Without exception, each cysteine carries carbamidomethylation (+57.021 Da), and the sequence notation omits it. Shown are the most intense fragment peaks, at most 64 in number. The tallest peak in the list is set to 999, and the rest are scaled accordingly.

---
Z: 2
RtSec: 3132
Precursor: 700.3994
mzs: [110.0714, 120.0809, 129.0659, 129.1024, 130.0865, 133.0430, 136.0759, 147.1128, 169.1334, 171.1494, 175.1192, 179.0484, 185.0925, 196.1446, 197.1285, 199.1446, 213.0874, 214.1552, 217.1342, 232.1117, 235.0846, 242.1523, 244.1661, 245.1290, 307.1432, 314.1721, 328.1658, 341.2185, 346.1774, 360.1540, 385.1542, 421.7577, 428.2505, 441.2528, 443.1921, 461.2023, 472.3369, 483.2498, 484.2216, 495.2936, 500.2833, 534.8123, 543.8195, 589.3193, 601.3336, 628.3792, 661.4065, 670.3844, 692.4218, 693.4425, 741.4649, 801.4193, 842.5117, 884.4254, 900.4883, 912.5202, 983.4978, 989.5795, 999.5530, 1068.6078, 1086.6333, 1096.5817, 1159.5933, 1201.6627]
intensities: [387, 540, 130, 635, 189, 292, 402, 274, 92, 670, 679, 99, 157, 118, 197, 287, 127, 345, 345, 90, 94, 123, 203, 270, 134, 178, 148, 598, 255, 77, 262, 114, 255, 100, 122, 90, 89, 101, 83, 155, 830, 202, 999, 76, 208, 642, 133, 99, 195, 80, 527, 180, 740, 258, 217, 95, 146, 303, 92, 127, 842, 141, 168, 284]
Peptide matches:
#1 VVDPFTIKPLDR (confidence 99%)
PTMs: none
Elemental formula: C65H106N16O18
Share of listed intensity explained: 57%
From protein: Transketolase (TKT, G1TAH7)
Organism: Oryctolagus cuniculus
Assigned peaks:
y9++: 543.8195
y9: 1086.6333
y4: 500.2833
y7: 842.5117
y1: 175.1192
a2: 171.1494
y5: 628.3792
imm(F): 120.0809
y6: 741.4649
internal PF-CO: 217.1342
y8: 989.5795
b2: 199.1446
y10: 1201.6627
internal PF: 245.1290
internal PFT: 346.1774
y10++: 601.3336
y9-H2O++: 534.8123
b3: 314.1721
internal DP-CO: 185.0925
y8++: 495.2936
internal PFT-H2O: 328.1658
internal DP: 213.0874
y7++: 421.7577
internal DPFT: 461.2023
internal DPF: 360.1540
Likely interfering peptide: QICVVMLESPPK, charge 2, m/z 700.86; its peaks: y1 147.1128, b2 242.1523, y2 244.1661, y3 341.2185, y4 428.2505, y7 801.4193, y8 900.4883, y9 999.5530, y10 1159.5933

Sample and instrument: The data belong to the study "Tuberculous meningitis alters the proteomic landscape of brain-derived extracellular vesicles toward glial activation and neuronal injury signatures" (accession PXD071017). The biological source of the sample is Oryctolagus cuniculus. The protein sample was treated with trypsin for digestion. The measurements were made on Orbitrap Exploris 240.